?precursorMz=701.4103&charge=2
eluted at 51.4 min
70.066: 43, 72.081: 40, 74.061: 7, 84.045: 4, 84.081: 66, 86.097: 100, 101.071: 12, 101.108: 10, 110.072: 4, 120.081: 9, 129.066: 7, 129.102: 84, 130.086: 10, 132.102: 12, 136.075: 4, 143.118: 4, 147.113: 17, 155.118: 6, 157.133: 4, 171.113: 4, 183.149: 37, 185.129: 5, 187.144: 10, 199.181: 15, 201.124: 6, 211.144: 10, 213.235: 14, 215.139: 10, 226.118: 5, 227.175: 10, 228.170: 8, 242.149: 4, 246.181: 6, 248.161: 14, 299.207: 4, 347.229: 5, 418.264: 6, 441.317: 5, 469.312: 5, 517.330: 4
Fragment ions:
- V immonium, 72.081
- T immonium, 74.061
- K-NH3 immonium, 84.081
- L/I immonium, 86.097
- a1, 101.108
- y1-H2O, 129.102
- y1-NH3, 130.086
- y1, 147.113
- b2-NH3, 211.144
- b2, 228.170
- AGI internal, 242.149
- y2, 246.181
- b3, 299.207
- y3, 347.229
- y4, 418.264
- a5, 441.317
- b5, 469.312
- y5, 517.330
Best hit: KVAGIGDMIVATVK
Assignment confidence: confident
Modifications: none
Calculated monoisotopic mass: 1400.8061 Da
Backbone bonds with an ion: 8 of 13
Source protein: Large ribosomal subunit protein uL14 (rplN, A0A3F3H444)
Order not shown by the fragments: K1-V2, G4-I5, G6-I9

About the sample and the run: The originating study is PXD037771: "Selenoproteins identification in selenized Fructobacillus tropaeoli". Source species: Fructobacillus tropaeoli. The sample: strain: CRL 2034; material: cell-free extract; medium: MRSf; time: 24 h growth; extract: size-exclusion chromatography selenium peak fraction, trypsin digest. Peptides were produced with trypsin as the protease. Acquisition: HCD on Q Exactive HF.